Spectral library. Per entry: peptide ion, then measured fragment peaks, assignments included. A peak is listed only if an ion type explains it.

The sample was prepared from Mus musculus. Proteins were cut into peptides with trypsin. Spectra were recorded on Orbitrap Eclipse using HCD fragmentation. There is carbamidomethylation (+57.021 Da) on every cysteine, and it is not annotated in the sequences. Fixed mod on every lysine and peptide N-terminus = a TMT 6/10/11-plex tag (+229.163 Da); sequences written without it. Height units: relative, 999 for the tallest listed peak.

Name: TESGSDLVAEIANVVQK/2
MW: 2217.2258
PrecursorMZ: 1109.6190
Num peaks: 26
186.0870 40 int. AN
230.1700 999 tag ion
299.1713 34 int. IAN
303.2227 80 a1
331.2176 120 b1
376.2757 423 y1
432.2657 43 a2
460.2604 133 b2
487.3076 77 y2-NH3
504.3342 182 y2
547.2918 56 b3
603.4026 131 y3
702.4715 40 y4
806.3723 543 b6
816.5139 50 y5
887.5504 63 y6
919.4556 216 b7
990.5294 39 a8
1000.6343 40 y7
1018.5231 192 b8
1089.5610 103 b9
1190.6129 33 a10
1200.7140 39 y9
1218.6028 219 b10
1331.6876 61 b11
1402.7222 54 b12
Assignment confidence: very high

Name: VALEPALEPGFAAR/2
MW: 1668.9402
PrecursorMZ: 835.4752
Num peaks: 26
120.0807 96 imm. F
158.0922 50 y1-NH3
175.1187 172 y1
230.1699 999 tag ion
282.1811 36 int. PAL
301.2435 181 a1
302.1497 76 int. PGF
329.2383 223 b1
372.2807 37 a2
373.1869 57 int. PGFA
400.2755 257 b2
411.2234 40 int. ALEP
444.2235 36 int. PGFAA
485.3644 30 a3
513.3595 131 b3
601.3093 62 y6-NH3
614.4072 36 a4
618.3354 290 y6
642.4019 192 b4
739.4532 31 b5
810.4910 86 b6
1028.5507 264 y10
1052.6167 33 b8
1157.5925 36 y11
1270.6775 51 y12
1341.7145 92 y13
Assignment confidence: very high

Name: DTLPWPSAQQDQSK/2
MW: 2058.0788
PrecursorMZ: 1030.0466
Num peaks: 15
230.1699 999 tag ion
345.1969 222 b1
376.2755 183 y1
384.1875 27 int. PSAQ
418.2496 130 a2
428.2339 34 b2-H2O
446.2446 237 b2
463.3076 48 y2
531.3338 93 a3
559.3287 112 b3
574.3387 30 y3-NH3
591.3662 67 y3
656.3824 25 b4
706.3926 38 y4
1217.6367 37 y9
Assignment confidence: very high

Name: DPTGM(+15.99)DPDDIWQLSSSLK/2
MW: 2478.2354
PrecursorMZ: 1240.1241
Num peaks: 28
159.0917 102 imm. W
230.1700 999 tag ion
256.1291 37 int. PTG
317.2021 218 a1
328.1136 212 int. DPD
345.1969 742 b1
376.2754 539 y1
428.2298 31 int. IWQ
441.1982 44 int. PDDI
442.2491 41 b2
443.1398 48 int. DPDD
489.3588 128 y2
515.3014 54 a3
543.2969 89 b3
576.3900 109 y3
600.3182 83 b4
663.4231 76 y4
683.3553 47 b5-CH4SO
747.3539 30 b5
750.4548 108 y5
798.3807 388 b6-CH4SO
862.3793 67 b6
863.5374 97 y6
991.5961 86 y7
1010.4597 37 b8-CH4SO
1011.4633 41 b8-CH4SO iso1
1125.4860 152 b9-CH4SO
1177.6741 66 y8
Assignment confidence: very high

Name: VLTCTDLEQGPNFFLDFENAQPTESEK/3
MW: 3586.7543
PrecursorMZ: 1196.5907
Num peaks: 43
120.0807 159 imm. F
155.0814 30 int. GP
184.1079 30 int. PN-CO
186.0871 37 int. QG
212.1028 177 int. PN
230.1700 515 tag ion
235.1075 70 int. DF-CO
249.1231 27 int. FE-CO
263.1025 40 int. DF
269.1243 77 int. GPN
277.1182 41 int. FE
297.1192 53 int. EQG-H2O
301.2435 140 a1
315.1298 29 int. EQG
329.2384 302 b1
359.1713 102 int. PNF
376.1865 36 int. FLD
376.2756 276 y1
377.1122 26 int. CTD
414.3277 31 a2
416.1926 42 int. GPNF
442.3225 219 b2
462.1984 32 int. FENA
505.3181 98 y2
525.3597 27 b3-H2O
543.3701 162 b3
592.3500 221 y3
675.4055 46 a4
703.3986 97 b4
721.3928 73 y4
804.4467 67 b5
822.4406 65 y5
919.4819 999 b6
1004.5641 41 a7
1030.5276 71 y7-NH3
1032.5586 201 b7
1047.5500 30 y7
1118.5878 35 y8
1133.6060 56 a8
1161.6013 270 b8
1232.6310 28 y9
1289.6594 145 b9
1346.6805 71 b10
Assignment confidence: very high